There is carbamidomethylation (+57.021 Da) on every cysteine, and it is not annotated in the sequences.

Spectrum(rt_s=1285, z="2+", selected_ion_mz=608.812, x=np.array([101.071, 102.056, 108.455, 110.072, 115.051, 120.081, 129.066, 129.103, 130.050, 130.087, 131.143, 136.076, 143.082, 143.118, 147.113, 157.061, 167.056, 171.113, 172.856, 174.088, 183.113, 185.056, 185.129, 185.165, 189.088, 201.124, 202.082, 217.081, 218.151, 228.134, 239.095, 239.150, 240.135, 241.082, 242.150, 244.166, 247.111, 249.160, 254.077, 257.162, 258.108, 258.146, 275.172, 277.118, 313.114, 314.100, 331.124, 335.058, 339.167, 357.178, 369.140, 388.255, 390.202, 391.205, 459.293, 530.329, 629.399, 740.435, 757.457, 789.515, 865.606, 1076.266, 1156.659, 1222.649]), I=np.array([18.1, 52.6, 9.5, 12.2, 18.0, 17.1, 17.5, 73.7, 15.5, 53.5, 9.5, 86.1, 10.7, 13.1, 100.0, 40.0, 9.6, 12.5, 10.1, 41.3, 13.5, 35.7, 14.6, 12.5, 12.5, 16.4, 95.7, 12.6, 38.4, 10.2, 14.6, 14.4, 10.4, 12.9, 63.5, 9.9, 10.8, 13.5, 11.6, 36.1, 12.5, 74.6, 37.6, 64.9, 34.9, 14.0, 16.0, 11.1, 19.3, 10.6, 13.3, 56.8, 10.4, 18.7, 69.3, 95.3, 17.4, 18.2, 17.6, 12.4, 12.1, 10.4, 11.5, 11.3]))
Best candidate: NSEEQVAALQK
Estimated probability: 0.99
Not ruled out: none
Chemical formula: C50H85N15O20; Matched intensity: 66%; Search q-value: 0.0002; From protein: Golgin subfamily A member 4 (Golga4, Q91VW5); Protein's organism: Mus musculus; Precursor neutral mass: 1215.609 Da; Residues the ladder does not order: N1-S2
Peak assignments:
101.071	imm Q
102.056	imm E
129.103	y_1-H2O
130.087	y_1-NH3
143.082	internal AA
143.118	internal VA-CO
147.113	y_1
171.113	internal VA
174.088	a_2
185.056	b_2-NH3
185.129	internal AL
189.088	internal SE-CO
202.082	b_2
217.081	internal SE
228.134	internal QV
242.150	internal LQ
257.162	y_2-H2O
258.108	internal EQ
258.146	y_2-NH3
275.172	y_2
313.114	b_3-H2O
314.100	b_3-NH3
331.124	b_3
339.167	internal EQV-H2O
357.178	internal EQV
388.255	y_3
459.293	y_4
530.329	y_5
629.399	y_6
740.435	y_7-NH3
757.457	y_7

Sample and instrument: Taxonomy: Mus musculus. Recorded for this sample: treatment: germ-free. Protease for the digest: trypsin. Fragmentation was done with HCD.